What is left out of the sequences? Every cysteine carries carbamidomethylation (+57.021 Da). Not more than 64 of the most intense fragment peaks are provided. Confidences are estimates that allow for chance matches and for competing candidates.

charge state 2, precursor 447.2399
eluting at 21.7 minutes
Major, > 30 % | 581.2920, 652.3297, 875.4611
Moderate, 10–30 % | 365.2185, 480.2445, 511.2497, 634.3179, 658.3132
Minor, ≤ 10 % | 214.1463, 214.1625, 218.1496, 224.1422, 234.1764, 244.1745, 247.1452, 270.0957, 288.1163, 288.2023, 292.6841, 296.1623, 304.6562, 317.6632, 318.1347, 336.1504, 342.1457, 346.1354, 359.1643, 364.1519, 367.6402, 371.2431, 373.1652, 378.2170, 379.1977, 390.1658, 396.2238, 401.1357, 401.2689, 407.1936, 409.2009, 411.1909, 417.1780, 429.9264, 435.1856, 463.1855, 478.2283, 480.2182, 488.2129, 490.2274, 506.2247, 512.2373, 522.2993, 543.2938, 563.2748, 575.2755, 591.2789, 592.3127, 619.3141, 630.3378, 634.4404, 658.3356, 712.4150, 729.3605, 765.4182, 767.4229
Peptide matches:
* QIATDFAK (0.99)
Modifications: none | Calculated mass: 892.4654 Da | Explained intensity: 59% | Protein: DUF1993 domain-containing protein (CCNA_03769, A0A0H3CD32) | Taxon: Caulobacter vibrioides | Measured neutral mass: 892.465 Da | Termini: one end was not made by the enzyme
Peak identities: 218.1496 -> y2, 365.2185 -> y3, 480.2445 -> y4, 581.2920 -> y5, 652.3297 -> y6, 765.4182 -> y7, 634.3179 -> y6-H2O, 317.6632 -> y6-H2O^2, 224.1422 -> b2-H2O, 296.1623 -> b3-NH3, 396.2238 -> b4-H2O, 511.2497 -> b5-H2O, 512.2373 -> b5-NH3, 658.3132 -> b6-H2O, 729.3605 -> b7-H2O, 288.1163 -> int ATD, 364.1519 -> int TDF, 435.1856 -> int ATDF

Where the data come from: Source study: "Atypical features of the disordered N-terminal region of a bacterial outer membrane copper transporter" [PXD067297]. Material from Caulobacter vibrioides NA1000 was analysed. Experimental condition: strain: NA1000; medium: PYE. The digesting enzyme was trypsin. The instrument used was timsTOF Pro.